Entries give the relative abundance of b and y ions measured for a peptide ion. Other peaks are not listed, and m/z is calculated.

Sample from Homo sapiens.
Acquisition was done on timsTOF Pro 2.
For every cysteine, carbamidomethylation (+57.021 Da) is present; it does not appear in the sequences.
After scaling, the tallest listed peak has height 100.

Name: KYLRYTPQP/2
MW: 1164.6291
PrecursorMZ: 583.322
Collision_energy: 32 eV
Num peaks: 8
341.182 50 y3+
442.230 15 y4+
761.394 50 y6+
825.462 96 b6+
874.478 100 y7+
922.515 56 b7+
1037.542 91 y8+
1050.573 85 b8+

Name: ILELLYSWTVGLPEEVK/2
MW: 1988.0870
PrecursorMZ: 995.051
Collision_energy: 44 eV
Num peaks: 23
227.175 19 b2+
356.218 34 b3+
375.224 23 y3+
469.302 34 b4+
504.266 13 y4+
582.386 61 b5+
601.319 100 y5+
714.403 24 y6+
745.449 61 b6+
771.425 41 y7+
832.482 22 b7+
870.493 26 y8+
971.541 38 y9+
1018.561 27 b8+
1119.609 15 b9+
1157.620 21 y10+
1218.677 19 b10+
1244.652 24 y11+
1275.698 16 b11+
1388.782 20 b12+
1407.715 28 y12+
1520.800 9 y13+
1633.884 24 y14+

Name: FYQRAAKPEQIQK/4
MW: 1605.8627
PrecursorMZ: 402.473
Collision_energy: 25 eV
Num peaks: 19
275.171 68 y2+
369.190 38 b6++
371.708 84 y6++
388.255 32 y3+
433.238 19 b7++
471.274 66 y8++
481.764 78 b8++
516.314 83 y4+
546.285 39 b9++
584.844 79 y10++
595.299 30 b4+
610.315 100 b10++
645.357 71 y5+
666.336 50 b5+
666.857 59 b11++
737.373 58 b6+
742.409 66 y6+
865.468 54 b7+
870.504 28 y7+

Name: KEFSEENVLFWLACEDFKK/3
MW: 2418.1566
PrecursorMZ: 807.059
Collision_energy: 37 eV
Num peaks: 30
375.669 79 b6++
432.690 67 b7++
449.210 48 y7++
482.225 52 b8++
505.752 79 y8++
537.303 54 y4+
538.767 59 b9++
598.792 100 y9++
612.301 67 b10++
621.288 49 b5+
666.346 40 y5+
672.326 61 y10++
705.340 68 b11++
750.330 58 b6+
797.401 39 b13++
826.376 24 y6+
864.373 87 b7+
897.413 32 y7+
963.442 28 b8+
964.467 31 y15++
1007.983 79 y16++
1010.498 58 y8+
1076.526 32 b9+
1081.517 65 y17++
1146.038 64 y18++
1196.577 50 y9+
1223.594 28 b10+
1343.645 55 y10+
1409.674 18 b11+
1456.729 24 y11+

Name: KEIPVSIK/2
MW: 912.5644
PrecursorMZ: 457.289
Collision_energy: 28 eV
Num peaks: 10
258.145 62 b2+
347.229 33 y3+
371.229 37 b3+
446.297 46 y4+
543.350 100 y5+
567.350 39 b5+
654.382 43 b6+
656.434 32 y6+
767.466 49 b7+
785.477 36 y7+

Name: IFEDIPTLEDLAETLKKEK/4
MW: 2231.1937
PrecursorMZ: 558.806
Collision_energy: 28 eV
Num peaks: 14
473.782 50 y8++
505.229 30 b4+
530.324 36 y9++
532.345 27 y4+
587.838 42 y10++
618.313 33 b5+
645.429 36 y5+
652.359 100 y11++
715.366 31 b6+
759.425 38 y13++
807.951 37 y14++
816.414 27 b7+
922.007 41 y16++
1174.668 22 y10+

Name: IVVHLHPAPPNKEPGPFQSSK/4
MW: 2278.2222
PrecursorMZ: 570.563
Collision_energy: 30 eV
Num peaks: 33
213.160 23 b2+
225.147 28 b4++
234.145 2 y2+
321.177 26 y3+
347.182 30 y6++
350.219 19 b6++
398.745 30 b7++
424.219 27 y8++
434.264 40 b8++
449.287 28 b4+
482.790 27 b9++
552.788 22 y10++
562.371 17 b5+
588.338 39 b11++
596.304 26 y5+
609.809 11 y11++
652.385 24 b12++
658.336 30 y12++
693.357 28 y6+
699.430 50 b6+
706.862 53 y13++
716.907 37 b13++
742.381 21 y14++
750.378 19 y7+
790.907 43 y15++
847.431 100 y8+
859.436 22 y16++
867.520 23 b8+
976.473 29 y9+
1104.568 6 y10+
1175.668 11 b11+
1218.611 6 y11+
1315.664 7 y12+

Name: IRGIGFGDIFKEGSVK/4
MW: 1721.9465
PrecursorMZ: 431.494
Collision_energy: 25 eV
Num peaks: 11
327.214 38 b3+
497.319 100 b5+
511.779 71 y9++
519.277 31 y5+
540.290 67 y10++
613.824 43 y11++
647.372 28 y6+
794.441 14 y7+
1022.552 26 y9+
1076.589 26 b10+
1079.573 49 y10+

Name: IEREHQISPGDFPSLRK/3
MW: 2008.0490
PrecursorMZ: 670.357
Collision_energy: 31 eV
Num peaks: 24
333.172 50 b5++
374.229 40 y6++
397.201 58 b6++
453.743 66 b7++
497.259 100 b8++
503.330 26 y4+
508.780 71 y9++
545.786 48 b9++
552.296 31 y10++
574.296 39 b10++
600.383 45 y5+
631.810 53 b11++
665.337 44 b5+
672.867 27 y12++
705.344 35 b12++
747.451 41 y6+
793.395 58 b6+
862.478 27 y7+
906.479 9 b7+
919.500 49 y8+
993.511 39 b8+
1016.552 41 y9+
1103.584 33 y10+
1262.612 25 b11+